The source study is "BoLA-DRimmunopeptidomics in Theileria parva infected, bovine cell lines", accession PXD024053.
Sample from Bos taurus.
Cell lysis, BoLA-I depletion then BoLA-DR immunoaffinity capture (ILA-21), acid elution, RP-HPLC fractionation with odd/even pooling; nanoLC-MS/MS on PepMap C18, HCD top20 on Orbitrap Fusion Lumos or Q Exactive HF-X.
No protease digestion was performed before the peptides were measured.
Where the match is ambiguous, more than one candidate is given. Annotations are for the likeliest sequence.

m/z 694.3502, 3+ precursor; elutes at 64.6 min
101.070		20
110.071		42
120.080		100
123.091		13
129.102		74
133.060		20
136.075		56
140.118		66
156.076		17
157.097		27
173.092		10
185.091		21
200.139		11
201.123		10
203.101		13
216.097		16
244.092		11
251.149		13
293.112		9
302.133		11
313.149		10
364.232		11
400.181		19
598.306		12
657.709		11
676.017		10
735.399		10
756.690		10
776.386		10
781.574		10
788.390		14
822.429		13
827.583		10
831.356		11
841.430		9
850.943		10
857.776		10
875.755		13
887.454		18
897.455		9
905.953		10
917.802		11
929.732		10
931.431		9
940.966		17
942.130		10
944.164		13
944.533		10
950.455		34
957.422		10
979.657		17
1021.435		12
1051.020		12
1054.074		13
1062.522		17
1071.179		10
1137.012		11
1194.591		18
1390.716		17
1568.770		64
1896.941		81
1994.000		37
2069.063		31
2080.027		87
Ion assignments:
  133.060 y1+ +N
  950.455 y8+
  1194.591 y10+ +LM
  1568.770 y14+
  841.430 y15++ +I
  1896.941 y17+ +SQ
  1994.000 y18+ +P
  185.091 b2+ +SP
  400.181 b4+ +SQ
  788.390 b8+
  887.454 b9+ +V
  1390.716 b13+
  244.092 y2-H2O+
  776.386 y14-NH3++
  157.097 a2+
  302.133 int. ETA
  313.149 int. PSQ
  101.070 immonium Q
  120.080 immonium F
Best candidate: SPSQIGAFVLMKMKETAEN - 99%
Explained intensity: 40%; Cleavages seen: 9 of 18; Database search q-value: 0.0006; Precursor neutral mass: 2080.029 Da